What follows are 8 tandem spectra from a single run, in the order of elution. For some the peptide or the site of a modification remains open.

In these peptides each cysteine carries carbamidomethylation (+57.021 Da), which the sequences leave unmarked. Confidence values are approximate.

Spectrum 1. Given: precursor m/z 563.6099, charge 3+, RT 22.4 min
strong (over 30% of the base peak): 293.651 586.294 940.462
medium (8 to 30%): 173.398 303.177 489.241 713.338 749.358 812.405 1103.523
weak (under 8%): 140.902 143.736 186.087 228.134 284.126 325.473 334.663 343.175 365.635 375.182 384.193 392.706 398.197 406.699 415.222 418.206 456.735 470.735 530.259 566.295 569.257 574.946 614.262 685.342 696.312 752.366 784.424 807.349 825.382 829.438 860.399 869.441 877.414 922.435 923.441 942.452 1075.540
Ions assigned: 303.177 [y2]; 418.206 [y3]; 489.241 [y4]; 586.294 [y5]; 293.651 [y5 2+]; 749.358 [y6]; 375.182 [y6 2+]; 877.414 [y7]; 752.366 [y13 2+]; 186.087 [b2]; 614.262 [b6]; 713.338 [b7]; 812.405 [b8]; 940.462 [b9]; 470.735 [b9 2+]; 1103.523 [b10]; 696.312 [b7-NH3]; 398.197 [b8-NH3 2+]; 923.441 [b9-NH3]; 685.342 [a7]; 228.134 [internal VQ]; 284.126 [internal PAD]
ID: ANAYHGVVQYPADQR
Probability correct: 99%
Next best: n/a
Chemical formula: C74H109N23O23
Precursor error: +0.7 ppm
Bonds covered: 9 of 14
Termini: one end was not made by the enzyme
Order not shown by the fragments: A1-N2, A3-G6, Q14-R15

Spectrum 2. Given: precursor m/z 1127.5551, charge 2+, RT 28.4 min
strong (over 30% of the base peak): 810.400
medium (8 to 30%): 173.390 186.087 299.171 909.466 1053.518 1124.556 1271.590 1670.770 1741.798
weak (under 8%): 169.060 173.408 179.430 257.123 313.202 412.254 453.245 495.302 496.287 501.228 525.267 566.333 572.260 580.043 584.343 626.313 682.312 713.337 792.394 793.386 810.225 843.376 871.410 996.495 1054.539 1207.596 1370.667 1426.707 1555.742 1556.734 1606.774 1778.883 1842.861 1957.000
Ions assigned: 525.267 [y4]; 626.313 [y5]; 713.337 [y6]; 810.400 [y7]; 909.466 [y8]; 996.495 [y9]; 1053.518 [y10]; 1124.556 [y11]; 1271.590 [y12]; 1370.667 [y13]; 1555.742 [y15]; 1670.770 [y16]; 1741.798 [y17]; 871.410 [y17 2+]; 1842.861 [y18]; 186.087 [b2]; 299.171 [b3]; 412.254 [b4]; 584.343 [b6]; 792.394 [y7-H2O]; 1207.596 [y12-CH4SO]; 1606.774 [y16-CH4SO]; 169.060 [b2-NH3]; 566.333 [b6-H2O]; 1426.707 [b15-H2O]; 501.228 [internal PSTSQ]; 1556.734 [y15 isotope]
ID: GQILTAN[+0.9840]GQVM[+15.9949]AGSVPSTSQYK
Probability correct: 90%
Next best: GQILTANGQ[+0.9840]VM[+15.9949]AGSVPSTSQYK 5%
The doubt is over which residue is modified.
Chemical formula: C95H156N26O35S
Precursor error: +0.4 ppm
Bonds covered: 16 of 21
Order not shown by the fragments: G1-Q2, G8-Q9, S19-K22

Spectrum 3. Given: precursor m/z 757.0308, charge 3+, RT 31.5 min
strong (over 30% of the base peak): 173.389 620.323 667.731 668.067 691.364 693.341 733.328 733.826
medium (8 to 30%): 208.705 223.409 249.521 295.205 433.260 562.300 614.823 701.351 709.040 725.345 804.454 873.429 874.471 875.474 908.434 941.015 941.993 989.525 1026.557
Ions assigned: 620.323 [y6]; 691.364 [y7]; 804.454 [y8]; 875.474 [y9]; 989.525 [y10]; 433.260 [b3]; 562.300 [b4]; 693.341 [b5]; 908.434 [b7]; 733.328 [b12 2+]; 733.826 [b12 2+ isotope]
ID: RYLEMSQQDENALAGQ[+0.9840]LSSK
Probability correct: 85%
Next best: n/a
Chemical formula: C94H153N27O36S
Precursor error: +0.6 ppm
Bonds covered: 9 of 19
Order not shown by the fragments: R1-L3, S6-Q7, Q8-E10, G15-K20

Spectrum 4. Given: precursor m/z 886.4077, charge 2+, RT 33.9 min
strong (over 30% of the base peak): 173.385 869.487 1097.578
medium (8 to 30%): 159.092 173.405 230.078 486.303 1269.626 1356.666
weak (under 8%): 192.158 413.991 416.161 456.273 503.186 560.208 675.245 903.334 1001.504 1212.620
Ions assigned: 486.303 [y4]; 869.487 [y9]; 1097.578 [y11]; 1212.620 [y12]; 1269.626 [y13]; 1356.666 [y14]; 230.078 [b2]; 416.161 [b3]; 503.186 [b4]; 560.208 [b5]; 675.245 [b6]; 903.334 [b8]; 159.092 [immonium W]
ID: NN[+0.9840]WSGDPMPGGATPTLR
Probability correct: 50%
Next best: N[+0.9840]NWSGDPMPGGATPTLR 40%
The doubt is over which residue is modified.

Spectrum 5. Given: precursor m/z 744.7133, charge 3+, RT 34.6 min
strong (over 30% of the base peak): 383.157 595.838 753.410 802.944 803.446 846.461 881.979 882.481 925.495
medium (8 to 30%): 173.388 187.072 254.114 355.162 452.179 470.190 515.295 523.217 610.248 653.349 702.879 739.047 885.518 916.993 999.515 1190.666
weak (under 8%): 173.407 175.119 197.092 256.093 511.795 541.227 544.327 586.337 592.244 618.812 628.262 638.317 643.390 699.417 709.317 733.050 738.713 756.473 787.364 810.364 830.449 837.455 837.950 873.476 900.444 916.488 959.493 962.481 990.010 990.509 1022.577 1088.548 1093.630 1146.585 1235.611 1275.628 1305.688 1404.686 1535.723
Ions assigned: 175.119 [y1]; 544.327 [y4]; 643.390 [y5]; 756.473 [y6]; 885.518 [y7]; 1022.577 [y8]; 511.795 [y8 2+]; 1190.666 [y10]; 595.838 [y10 2+]; 1305.688 [y11]; 653.349 [y11 2+]; 702.879 [y12 2+]; 753.410 [y13 2+]; 802.944 [y14 2+]; 846.461 [y15 2+]; 881.979 [y16 2+]; 925.495 [y17 2+]; 990.010 [y18 2+]; 197.092 [b2]; 254.114 [b3]; 383.157 [b4]; 470.190 [b5]; 541.227 [b6]; 628.262 [b7]; 837.455 [y15-H2O 2+]; 837.950 [y15-NH3 2+]; 916.488 [y17-H2O 2+]; 452.179 [b5-H2O]; 523.217 [b6-H2O]; 610.248 [b7-H2O]; 709.317 [b8-H2O]; 810.364 [b9-H2O]; 355.162 [a4]; 738.713 [prec-H2O 3+]; 739.047 [prec-NH3 3+]; 187.072 [internal GE]; 803.446 [y14 2+ isotope]; 882.481 [y16 2+ isotope]; 916.993 [y17-H2O 2+ isotope]; 990.509 [y18 2+ isotope]
ID: VN[-17.0265]GESASVTVDPAHEIVQIQR
Probability correct: 70%
Next best: n/a

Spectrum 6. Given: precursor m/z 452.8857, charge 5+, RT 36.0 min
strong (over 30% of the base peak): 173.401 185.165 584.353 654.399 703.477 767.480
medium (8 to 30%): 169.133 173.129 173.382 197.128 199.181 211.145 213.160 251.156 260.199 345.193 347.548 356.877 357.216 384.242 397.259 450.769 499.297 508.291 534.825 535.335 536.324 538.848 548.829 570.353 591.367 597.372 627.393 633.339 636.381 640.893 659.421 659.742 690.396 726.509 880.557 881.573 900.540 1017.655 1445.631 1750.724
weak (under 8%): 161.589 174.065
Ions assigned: 260.199 [y2]; 397.259 [y3]; 597.372 [y5]; 654.399 [y6]; 767.480 [y7]; 384.242 [y7 2+]; 880.557 [y8]; 538.848 [y10 2+]; 213.160 [b2]; 640.893 [b12 2+]; 636.381 [y6-H2O]; 185.165 [a2]; 690.396 [internal PIDHVK]
ID: LVAPIDHVKPLPVLLGTVHLK isolated at M+1
Probability correct: 90%
Next best: n/a
Chemical formula: C108H183N27O25
Bonds covered: 9 of 20
Order not shown by the fragments: L1-V2, A3-L11, T17-V18, L20-K21

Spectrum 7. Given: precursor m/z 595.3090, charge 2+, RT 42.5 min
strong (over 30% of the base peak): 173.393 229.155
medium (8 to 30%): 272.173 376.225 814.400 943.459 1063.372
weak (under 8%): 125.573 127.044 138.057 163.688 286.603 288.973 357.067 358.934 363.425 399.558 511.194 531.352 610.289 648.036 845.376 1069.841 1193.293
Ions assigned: 229.155 [y2]; 376.225 [y3]; 814.400 [b8]; 610.289 [b6-H2O]; 943.459 [b9-H2O]
ID: EVGVNESVFPL
Probability correct: 60%
Next best: n/a

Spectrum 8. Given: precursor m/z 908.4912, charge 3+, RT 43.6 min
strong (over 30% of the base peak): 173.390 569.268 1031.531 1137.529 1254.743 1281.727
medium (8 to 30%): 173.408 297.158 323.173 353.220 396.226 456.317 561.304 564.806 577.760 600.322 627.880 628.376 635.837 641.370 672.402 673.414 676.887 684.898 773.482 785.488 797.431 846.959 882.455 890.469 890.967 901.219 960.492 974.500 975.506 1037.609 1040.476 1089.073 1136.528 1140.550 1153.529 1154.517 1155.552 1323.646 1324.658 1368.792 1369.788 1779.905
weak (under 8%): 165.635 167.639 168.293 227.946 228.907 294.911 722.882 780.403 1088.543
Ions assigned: 456.317 [y4]; 773.482 [y7]; 1037.609 [y9]; 1281.727 [y11]; 641.370 [y11 2+]; 676.887 [y12 2+]; 846.959 [y16 2+]; 797.431 [b8]; 960.492 [b9]; 1031.531 [b10]; 564.806 [b11 2+]; 600.322 [b12 2+]; 635.837 [b13 2+]
ID: GGYVAHVLYAPAATAPFTYAFVPVIK
Probability correct: 90%
Next best: n/a
Chemical formula: C134H195N29O32
Precursor error: -0.2 ppm
Bonds covered: 11 of 25
Termini: one end was not made by the enzyme
Order not shown by the fragments: G1-L8, P16-F17, T18-Y19, A20-V22, P23-K26

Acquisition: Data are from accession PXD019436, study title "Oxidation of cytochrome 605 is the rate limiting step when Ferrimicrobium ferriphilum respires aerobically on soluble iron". This sample is of Ferrimicrobium acidiphilum DSM 19497 origin. The sample: run type: fraction series; strain: DSM 19497; material: cells; fraction: basic reverse phase fraction 07. The digesting enzyme was trypsin. Setup: Orbitrap Fusion, HCD.